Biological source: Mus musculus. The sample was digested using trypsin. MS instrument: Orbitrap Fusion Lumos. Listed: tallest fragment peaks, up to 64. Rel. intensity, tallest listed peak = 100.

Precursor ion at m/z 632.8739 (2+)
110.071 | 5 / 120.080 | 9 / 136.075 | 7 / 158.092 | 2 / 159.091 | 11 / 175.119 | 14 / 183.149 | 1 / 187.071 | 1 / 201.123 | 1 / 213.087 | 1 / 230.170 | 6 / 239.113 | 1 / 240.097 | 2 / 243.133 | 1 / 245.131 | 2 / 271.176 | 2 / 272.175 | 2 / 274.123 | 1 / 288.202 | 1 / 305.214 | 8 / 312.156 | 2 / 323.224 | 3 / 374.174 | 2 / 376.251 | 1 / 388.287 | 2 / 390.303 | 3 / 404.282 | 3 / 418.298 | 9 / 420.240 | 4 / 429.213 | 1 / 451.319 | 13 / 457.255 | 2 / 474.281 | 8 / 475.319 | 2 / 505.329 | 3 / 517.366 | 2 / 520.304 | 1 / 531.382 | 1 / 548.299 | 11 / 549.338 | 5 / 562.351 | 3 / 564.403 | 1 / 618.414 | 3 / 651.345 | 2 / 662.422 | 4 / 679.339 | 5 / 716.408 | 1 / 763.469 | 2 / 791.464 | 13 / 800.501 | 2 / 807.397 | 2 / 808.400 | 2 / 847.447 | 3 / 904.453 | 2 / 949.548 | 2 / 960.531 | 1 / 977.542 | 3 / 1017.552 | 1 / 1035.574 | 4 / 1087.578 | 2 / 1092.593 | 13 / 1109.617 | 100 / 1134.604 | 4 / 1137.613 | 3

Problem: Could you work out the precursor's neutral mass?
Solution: Result 1263.733 Da; calc: (m/z − 1.00728) × 2.

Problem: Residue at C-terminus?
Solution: R, that is, arginine.

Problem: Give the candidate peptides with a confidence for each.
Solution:
- (+304.21)-LMLEWIR (confidence 99%)

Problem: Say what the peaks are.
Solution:
158.092 y1-NH3
159.091 imm(W)
175.119 y1
271.176 y2-NH3
288.202 y2
305.214 cleaved tag
374.174 MLE internal
390.303 a1
418.298 b1
429.213 LEW internal
457.255 y3-NH3
474.281 y3
549.338 b2
662.422 b3
716.408 y5
763.469 a4
791.464 b4
847.447 y6
949.548 a5
977.542 b5

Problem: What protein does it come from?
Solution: Protein SAAL1 (Saal1, Q9D2C2), residues 217 to 223.